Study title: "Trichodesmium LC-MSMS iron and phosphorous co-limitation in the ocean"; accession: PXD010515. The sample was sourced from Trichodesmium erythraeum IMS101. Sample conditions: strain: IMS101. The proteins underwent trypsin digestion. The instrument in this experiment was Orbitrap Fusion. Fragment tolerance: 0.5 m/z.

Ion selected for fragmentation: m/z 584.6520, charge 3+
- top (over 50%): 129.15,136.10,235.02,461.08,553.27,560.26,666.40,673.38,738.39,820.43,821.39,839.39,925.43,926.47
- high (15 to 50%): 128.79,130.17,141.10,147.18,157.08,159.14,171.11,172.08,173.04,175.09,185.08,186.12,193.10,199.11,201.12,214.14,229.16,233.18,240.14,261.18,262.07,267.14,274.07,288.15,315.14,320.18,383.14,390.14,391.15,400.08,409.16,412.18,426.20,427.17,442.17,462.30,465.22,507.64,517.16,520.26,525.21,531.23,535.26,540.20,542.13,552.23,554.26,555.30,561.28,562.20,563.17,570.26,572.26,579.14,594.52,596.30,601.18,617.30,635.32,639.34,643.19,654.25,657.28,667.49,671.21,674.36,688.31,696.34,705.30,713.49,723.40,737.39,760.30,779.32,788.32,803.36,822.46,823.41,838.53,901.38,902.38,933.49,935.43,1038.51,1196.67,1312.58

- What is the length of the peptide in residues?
  It contains 18 residues.

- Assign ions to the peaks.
  175.09: y1 +R, 383.14: y3 +AH, 553.27: y5 +GI, 666.40: y6 +L, 737.39: y7 +A, 838.53: y8 +T, 925.43: y9 +S, 1038.51: y10 +L, 520.26: y10^2+, 570.26: y11^2+ +T, 1196.67: y12 +G, 129.15: a2, 157.08: b2 or y1-H2O, 554.26: y5 isotope, 667.49: y6 isotope

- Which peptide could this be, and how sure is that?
  GVNGIDGTLSTALGIAHR (0.99)

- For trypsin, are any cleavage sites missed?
  The peptide contains none.

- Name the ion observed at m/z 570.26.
  Ion: y11^2+. m/z: 570.26. Corresponds to the last 11 residues (TLSTALGIAHR), charge 2+.

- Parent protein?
  2-succinyl-5-enolpyruvyl-6-hydroxy-3-cyclohexene-1-carboxylate synthase (menD, Q10XD8), residues 440 to 457.

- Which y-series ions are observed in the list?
  y1, y3, y5, y6, y7, y8, y9, y10, y11 and y12.